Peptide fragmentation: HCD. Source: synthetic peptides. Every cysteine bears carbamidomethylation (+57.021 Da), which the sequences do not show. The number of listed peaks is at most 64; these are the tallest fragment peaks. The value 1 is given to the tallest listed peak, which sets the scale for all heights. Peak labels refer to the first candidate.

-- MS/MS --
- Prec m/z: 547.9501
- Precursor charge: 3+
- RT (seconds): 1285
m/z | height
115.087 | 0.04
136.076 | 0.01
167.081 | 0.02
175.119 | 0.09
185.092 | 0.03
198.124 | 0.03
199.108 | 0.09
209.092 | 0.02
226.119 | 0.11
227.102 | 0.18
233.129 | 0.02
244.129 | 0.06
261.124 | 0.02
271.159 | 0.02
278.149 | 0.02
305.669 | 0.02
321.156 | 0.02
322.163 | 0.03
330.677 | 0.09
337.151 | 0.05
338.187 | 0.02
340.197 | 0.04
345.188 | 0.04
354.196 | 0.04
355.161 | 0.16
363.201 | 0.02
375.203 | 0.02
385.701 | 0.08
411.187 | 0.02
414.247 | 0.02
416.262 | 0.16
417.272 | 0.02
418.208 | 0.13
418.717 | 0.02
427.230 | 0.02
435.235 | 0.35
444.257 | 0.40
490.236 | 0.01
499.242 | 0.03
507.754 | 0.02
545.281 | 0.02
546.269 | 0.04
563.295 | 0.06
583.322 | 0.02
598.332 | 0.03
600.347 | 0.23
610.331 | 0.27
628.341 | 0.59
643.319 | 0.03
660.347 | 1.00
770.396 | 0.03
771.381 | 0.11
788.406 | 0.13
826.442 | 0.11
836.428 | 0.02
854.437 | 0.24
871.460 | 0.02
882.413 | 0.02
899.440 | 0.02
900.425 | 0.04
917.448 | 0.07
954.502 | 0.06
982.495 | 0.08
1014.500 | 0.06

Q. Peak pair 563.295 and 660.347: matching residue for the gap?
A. The spacing comes out at 97.052. That corresponds to proline (P), residue mass 97.053.

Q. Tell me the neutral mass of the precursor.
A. Applying (m/z − 1.00728) × 3 yields 1640.828 Da.

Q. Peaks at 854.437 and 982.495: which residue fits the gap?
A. The spacing of 128.058 matches glutamine (Q), whose residue mass is 128.059.

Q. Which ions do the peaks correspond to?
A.
175.12,y1
435.24,y3
563.30,y4
660.35,y5
330.68,y5 2+
788.41,y6
917.45,y7
1014.50,y8
507.75,y8 2+
345.19,b3
444.26,b4
271.16,b5 2+
628.34,b6
363.20,b7 2+
854.44,b8
982.50,b9
321.16,y2-NH3
418.21,y3-NH3
545.28,y4-H2O
546.27,y4-NH3
643.32,y5-NH3
322.16,y5-NH3 2+
771.38,y6-NH3
899.44,y7-H2O
900.43,y7-NH3
499.24,y8-NH3 2+
427.23,b4-NH3
610.33,b6-H2O
305.67,b6-H2O 2+
354.20,b7-H2O 2+
836.43,b8-H2O
418.72,b8-H2O 2+
416.26,a4
600.35,a6
826.44,a8
954.50,a9
167.08,PS-H2O internal
185.09,PS internal
198.12,QP-CO internal
199.11,PE-CO internal
209.09,PE-H2O internal
226.12,QP internal
227.10,PE internal
233.13,PY-CO internal
261.12,PY internal
337.15,PEQ-H2O internal
355.16,PEQ internal
411.19,PSPE internal
136.08,imm. Y

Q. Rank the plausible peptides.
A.
* RTSVPSPEQPQPYR - 99%

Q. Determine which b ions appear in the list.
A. b3, b4, b5, b6, b7, b8 and b9.